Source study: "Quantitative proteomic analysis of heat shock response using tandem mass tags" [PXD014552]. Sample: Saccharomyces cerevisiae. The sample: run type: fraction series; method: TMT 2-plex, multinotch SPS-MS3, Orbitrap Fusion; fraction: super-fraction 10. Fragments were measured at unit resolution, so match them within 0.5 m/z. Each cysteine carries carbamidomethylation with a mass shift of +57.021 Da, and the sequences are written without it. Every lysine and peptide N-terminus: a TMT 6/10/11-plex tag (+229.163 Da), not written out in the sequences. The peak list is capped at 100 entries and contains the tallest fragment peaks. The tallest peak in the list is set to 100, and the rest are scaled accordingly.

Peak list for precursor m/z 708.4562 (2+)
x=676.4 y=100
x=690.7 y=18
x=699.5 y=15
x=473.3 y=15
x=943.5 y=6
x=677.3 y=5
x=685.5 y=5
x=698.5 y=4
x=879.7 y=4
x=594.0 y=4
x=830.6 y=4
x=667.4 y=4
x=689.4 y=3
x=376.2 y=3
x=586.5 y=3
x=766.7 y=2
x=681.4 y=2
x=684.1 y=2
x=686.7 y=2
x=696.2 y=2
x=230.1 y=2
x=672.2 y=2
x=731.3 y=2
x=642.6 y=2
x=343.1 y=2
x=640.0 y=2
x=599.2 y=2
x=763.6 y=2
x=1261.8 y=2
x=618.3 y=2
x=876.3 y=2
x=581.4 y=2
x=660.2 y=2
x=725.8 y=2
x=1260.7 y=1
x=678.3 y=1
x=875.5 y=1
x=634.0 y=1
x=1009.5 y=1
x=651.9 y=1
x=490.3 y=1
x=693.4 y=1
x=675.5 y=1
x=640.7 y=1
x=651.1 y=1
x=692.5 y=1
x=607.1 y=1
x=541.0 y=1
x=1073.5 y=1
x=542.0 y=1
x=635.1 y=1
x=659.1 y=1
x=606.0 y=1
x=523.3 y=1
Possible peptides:
* IM(+15.99)QIVLPK	0.99
Mods: oxidation on M2
Chemical formula: C60[13C]8H120N12[15N]2O15S
Calculated monoisotopic mass: 1414.8987 Da
Mass error: -0.6 ppm
Backbone bonds with an ion: 4 of 7
Protein's organism: Saccharomyces cerevisiae
Observed mass: 1414.898 Da
Peak assignments: parent-H2O++ = 699.5, y2+ = 473.3, b6+ = 943.5, y4+ = 685.5, b5+ = 830.6, y4-H2O+ = 667.4, y1+ = 376.2, y3+ = 586.5, y4+ iso1 = 686.7, b4+ = 731.3